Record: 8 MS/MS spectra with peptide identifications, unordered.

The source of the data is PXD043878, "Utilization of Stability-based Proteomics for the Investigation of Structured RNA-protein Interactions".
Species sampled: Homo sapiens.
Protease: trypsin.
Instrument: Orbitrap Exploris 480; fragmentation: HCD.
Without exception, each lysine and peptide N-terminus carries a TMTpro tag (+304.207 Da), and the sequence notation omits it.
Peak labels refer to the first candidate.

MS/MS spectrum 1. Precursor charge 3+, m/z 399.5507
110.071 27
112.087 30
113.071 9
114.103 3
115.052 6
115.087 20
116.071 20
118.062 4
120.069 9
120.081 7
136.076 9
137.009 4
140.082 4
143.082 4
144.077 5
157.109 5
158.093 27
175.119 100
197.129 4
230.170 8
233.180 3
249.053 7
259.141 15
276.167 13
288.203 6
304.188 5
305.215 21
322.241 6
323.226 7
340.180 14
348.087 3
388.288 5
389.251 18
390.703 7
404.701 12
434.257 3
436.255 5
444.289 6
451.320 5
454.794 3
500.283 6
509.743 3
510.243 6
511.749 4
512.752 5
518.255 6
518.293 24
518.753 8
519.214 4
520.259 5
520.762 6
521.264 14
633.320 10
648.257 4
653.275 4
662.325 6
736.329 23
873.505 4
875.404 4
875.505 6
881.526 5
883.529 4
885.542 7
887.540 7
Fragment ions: {"R-NH3 immonium": 112.087, "y1-H2O": 157.109, "y1-NH3": 158.093, "y1": 175.119, "y2-NH3": 259.141, "y2": 276.167, "cleaved tag": 305.215, "b3 2+": 340.180, "int. CDE": 348.087, "y3": 389.251, "b4 2+": 404.701, "y4-H2O": 500.283, "y4": 518.293, "y5": 633.320, "b3-NH3": 662.325, "y6": 736.329}
Candidates:
1. RCDELTR | 0.99
Chemical formula: C42[13C]7H86N14[15N]2O16S
Bond coverage: 6 of 6
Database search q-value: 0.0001

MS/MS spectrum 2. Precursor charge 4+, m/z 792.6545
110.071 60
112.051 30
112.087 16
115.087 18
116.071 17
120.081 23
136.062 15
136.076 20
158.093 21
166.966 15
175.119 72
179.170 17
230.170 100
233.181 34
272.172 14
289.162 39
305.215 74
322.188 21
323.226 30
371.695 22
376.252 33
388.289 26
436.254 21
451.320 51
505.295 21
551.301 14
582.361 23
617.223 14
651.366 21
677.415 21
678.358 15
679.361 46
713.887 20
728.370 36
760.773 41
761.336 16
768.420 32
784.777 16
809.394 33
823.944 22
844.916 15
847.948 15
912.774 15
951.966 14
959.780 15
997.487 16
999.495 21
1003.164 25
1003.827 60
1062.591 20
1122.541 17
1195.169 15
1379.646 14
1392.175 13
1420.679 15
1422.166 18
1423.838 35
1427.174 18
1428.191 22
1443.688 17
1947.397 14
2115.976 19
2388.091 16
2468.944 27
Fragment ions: {"R-NH3 immonium": 112.087, "cleaved tag": 305.215, "b1": 376.252, "y1": 451.320, "b2": 505.295, "y2": 582.361, "y4": 768.420, "b12 2+": 809.394, "b13 2+": 844.916, "b20 2+": 1122.541}
Candidates:
1. AEQQQREEAGGEAAAAAAAERGEMK | 0.90
Chemical formula: C117[13C]14H217N37[15N]4O47S
Bond coverage: 8 of 24
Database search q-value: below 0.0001

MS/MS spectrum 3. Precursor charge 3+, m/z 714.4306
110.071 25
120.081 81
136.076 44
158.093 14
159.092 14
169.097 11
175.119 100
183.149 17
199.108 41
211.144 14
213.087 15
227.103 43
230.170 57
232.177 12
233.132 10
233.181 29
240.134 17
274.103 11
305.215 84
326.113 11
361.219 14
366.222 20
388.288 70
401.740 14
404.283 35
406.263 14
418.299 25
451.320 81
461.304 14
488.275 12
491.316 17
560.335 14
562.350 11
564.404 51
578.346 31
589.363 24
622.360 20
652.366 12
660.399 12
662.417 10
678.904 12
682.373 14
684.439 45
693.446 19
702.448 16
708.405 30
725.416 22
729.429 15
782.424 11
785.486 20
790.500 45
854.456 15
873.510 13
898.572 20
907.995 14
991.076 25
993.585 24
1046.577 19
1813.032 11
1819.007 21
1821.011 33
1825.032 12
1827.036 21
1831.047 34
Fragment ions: {"F immonium": 120.081, "y1-NH3": 158.093, "y1": 175.119, "cleaved tag": 305.215, "y3": 361.219, "b1": 406.263, "b5 2+": 622.360, "b6 2+": 678.904, "b3": 682.373, "y6": 684.439, "b7 2+": 729.429, "y7": 785.486, "y8": 898.572}
Candidates:
1. TFEEKLTPLLSVR | 0.99
Chemical formula: C86[13C]14H167N19[15N]4O27
Bond coverage: 7 of 12
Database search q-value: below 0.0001

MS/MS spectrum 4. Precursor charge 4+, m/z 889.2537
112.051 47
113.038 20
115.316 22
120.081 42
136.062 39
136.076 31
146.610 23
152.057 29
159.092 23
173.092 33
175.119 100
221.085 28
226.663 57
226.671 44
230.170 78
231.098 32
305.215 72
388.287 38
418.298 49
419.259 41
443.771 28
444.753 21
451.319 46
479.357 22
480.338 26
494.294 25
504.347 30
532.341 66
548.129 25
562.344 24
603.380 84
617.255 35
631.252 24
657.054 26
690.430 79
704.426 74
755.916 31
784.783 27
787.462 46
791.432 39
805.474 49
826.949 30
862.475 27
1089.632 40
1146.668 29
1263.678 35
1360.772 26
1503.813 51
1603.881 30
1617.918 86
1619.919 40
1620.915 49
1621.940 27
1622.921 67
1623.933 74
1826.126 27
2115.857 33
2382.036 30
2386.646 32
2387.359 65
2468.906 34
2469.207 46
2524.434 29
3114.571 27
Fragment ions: {"F immonium": 120.081, "y1": 175.119, "cleaved tag": 305.215, "b1": 419.259, "a2": 504.347, "b2": 532.341, "b3": 603.380, "b4": 704.426, "b5-H2O": 787.462, "b5": 805.474, "y13 2+": 1089.632, "b9": 1263.678, "y10": 1503.813}
Candidates:
1. NLATTVTEEILEKSFSEFGKLER | 0.90
Chemical formula: C141[13C]21H264N32[15N]6O49
Bond coverage: 9 of 22
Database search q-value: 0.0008

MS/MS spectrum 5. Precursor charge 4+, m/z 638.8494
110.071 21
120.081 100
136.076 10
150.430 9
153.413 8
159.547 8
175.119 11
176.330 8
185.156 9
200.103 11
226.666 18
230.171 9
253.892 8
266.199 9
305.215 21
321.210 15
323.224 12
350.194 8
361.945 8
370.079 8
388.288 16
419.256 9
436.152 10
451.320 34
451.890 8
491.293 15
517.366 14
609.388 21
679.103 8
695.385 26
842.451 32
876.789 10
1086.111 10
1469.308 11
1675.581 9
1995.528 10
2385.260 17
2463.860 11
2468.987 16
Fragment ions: {"F immonium": 120.081, "cleaved tag": 305.215, "y1": 451.320, "b1": 491.293, "y3": 609.388, "b3": 695.385, "b4": 842.451}
Candidates:
1. WFGFLEAQQAFQSVGTK | 0.90
Chemical formula: C108[13C]14H180N24[15N]4O31
Bond coverage: 5 of 16
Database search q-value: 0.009

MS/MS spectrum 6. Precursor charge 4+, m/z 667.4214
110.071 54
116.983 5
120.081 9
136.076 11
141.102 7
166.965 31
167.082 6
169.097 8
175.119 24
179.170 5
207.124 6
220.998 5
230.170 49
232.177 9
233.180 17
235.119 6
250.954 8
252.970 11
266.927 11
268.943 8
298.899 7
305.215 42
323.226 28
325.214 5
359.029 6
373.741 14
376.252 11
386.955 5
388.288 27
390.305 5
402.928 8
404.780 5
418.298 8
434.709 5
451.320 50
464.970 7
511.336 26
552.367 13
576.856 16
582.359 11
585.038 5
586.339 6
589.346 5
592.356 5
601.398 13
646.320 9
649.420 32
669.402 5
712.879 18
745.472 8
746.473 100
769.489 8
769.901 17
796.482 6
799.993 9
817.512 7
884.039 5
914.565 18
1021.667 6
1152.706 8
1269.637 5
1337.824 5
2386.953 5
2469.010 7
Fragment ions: {"cleaved tag": 305.215, "y3 2+": 325.214, "y4 2+": 373.741, "b1": 376.252, "b2 2+": 404.780, "y1": 451.320, "b4 2+": 511.336, "y2": 552.367, "b5 2+": 576.856, "b8 3+": 585.038, "int. PAK": 601.398, "y3": 649.420, "y4": 746.473, "int. PAKPA": 769.489, "y5": 817.512, "y6": 914.565, "b4": 1021.667, "b5": 1152.706}
Candidates:
1. AKVNMPAKPAPPTK | 0.99
Chemical formula: C97[13C]28H212N22[15N]8O29S
Bond coverage: 10 of 13
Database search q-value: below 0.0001

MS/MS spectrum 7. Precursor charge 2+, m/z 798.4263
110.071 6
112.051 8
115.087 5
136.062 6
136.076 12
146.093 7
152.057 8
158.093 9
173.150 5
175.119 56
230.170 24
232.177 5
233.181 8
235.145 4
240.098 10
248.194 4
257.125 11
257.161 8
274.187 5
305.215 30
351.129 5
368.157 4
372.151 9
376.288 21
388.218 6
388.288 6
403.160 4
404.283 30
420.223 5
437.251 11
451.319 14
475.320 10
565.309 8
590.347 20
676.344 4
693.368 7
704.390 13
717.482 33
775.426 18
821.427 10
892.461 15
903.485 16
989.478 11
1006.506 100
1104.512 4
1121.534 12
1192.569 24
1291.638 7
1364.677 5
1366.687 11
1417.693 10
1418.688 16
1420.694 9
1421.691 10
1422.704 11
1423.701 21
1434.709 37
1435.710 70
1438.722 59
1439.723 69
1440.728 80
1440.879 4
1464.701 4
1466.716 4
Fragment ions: {"Y immonium": 136.076, "y1-NH3": 158.093, "y1": 175.119, "y2-NH3": 257.161, "y2": 274.187, "cleaved tag": 305.215, "int. ADNA": 372.151, "a1": 376.288, "b1": 404.283, "y3-NH3": 420.223, "y3": 437.251, "b2": 475.320, "y4": 565.309, "b3": 590.347, "y5-NH3": 676.344, "y5": 693.368, "b4": 704.390, "b5": 775.426, "y6": 821.427, "y7": 892.461, "b6": 903.485, "y8-NH3": 989.478, "y8": 1006.506, "y9-NH3": 1104.512, "y9": 1121.534, "y10": 1192.569}
Candidates:
1. VADNAQQQYVR | 0.99
Chemical formula: C62[13C]7H111N19[15N]2O22
Bond coverage: 10 of 10
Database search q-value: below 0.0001

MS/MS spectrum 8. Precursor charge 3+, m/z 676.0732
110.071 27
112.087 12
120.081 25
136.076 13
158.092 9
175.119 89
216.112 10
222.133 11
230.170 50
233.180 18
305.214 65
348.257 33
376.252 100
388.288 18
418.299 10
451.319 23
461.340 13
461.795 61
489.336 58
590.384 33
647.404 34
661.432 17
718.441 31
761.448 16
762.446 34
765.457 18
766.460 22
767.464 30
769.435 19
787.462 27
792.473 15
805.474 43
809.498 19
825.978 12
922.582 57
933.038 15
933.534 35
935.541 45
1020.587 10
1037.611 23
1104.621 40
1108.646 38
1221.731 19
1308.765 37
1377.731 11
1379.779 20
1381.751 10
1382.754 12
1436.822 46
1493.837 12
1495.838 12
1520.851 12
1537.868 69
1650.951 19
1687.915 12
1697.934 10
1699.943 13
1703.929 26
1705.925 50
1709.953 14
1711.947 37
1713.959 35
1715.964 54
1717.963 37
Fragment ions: {"R-NH3 immonium": 112.087, "y1-NH3": 158.092, "y1": 175.119, "cleaved tag": 305.214, "a1": 348.257, "b1": 376.252, "a2": 461.340, "y5 2+": 461.795, "b2": 489.336, "b3": 590.384, "b4": 647.404, "y3-NH3": 661.432, "b5": 718.441, "y12 2+": 769.435, "b6-H2O": 787.462, "y4-NH3": 792.473, "b6": 805.474, "y4": 809.498, "y13 2+": 825.978, "y5": 922.582, "y6-NH3": 1020.587, "y6": 1037.611, "b9": 1104.621, "y7": 1108.646, "y8": 1221.731, "y9": 1308.765, "y11": 1436.822, "y12-NH3": 1520.851, "y12": 1537.868, "y13": 1650.951}
Candidates:
1. AITGASLADIMAKR | 0.99
Chemical formula: C76[13C]14H158N20[15N]4O25S
Bond coverage: 11 of 13
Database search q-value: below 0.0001